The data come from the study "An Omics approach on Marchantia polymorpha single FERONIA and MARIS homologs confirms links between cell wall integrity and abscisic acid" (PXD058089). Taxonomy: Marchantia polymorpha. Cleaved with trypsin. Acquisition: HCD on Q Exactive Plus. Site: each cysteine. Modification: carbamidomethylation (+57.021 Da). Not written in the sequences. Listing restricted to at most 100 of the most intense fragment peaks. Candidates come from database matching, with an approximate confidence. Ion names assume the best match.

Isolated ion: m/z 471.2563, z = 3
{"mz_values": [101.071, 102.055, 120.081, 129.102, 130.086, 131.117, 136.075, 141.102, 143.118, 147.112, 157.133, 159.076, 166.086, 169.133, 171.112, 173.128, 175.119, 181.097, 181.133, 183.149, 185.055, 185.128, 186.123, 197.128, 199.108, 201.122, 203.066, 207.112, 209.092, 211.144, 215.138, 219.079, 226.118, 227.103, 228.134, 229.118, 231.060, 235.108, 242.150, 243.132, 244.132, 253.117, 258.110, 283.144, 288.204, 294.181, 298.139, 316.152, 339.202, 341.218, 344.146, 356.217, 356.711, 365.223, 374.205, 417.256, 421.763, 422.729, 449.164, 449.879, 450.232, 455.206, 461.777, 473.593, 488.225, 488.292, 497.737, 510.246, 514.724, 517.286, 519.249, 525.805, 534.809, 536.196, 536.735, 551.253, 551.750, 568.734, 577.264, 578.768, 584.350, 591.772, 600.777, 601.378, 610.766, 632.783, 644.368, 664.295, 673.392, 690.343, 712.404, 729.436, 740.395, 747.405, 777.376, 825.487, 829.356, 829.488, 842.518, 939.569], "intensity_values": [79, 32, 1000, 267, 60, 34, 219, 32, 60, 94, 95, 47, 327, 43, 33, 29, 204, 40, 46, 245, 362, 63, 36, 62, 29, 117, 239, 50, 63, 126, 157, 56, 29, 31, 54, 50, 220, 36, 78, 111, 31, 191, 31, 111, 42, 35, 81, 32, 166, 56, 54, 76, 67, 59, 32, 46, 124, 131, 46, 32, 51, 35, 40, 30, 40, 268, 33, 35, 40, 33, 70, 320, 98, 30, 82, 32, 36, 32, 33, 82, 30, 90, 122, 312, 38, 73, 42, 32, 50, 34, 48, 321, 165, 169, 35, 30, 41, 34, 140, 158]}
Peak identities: y1 +R (175.12); y3 +NK (417.26); y4 +A (488.29); y5 +L (601.38); y6 +Q (729.44); y6++ (365.22); y7 +L (842.52); y7++ (421.76); y8 +P (939.57); y9++ +E (534.81); b2 +DD (231.06); b3 +I (344.15); y5-NH3 (584.35); y6-NH3 (712.40); y6-NH3++ (356.71); y7-NH3 (825.49); y8-NH3++ (461.78); y9-H2O++ (525.81); a2 (203.07); a3 (316.15); internal-PLQ (339.20); immonium Q (101.07); immonium E (102.06)
Potential peptides:
- DDIEPLQLANKR 99%
Chemical formula: C60H102N18O21
Mass error: +0.3 ppm
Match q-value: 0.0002
Organism: Marchantia polymorpha
Precursor neutral mass: 1410.747 Da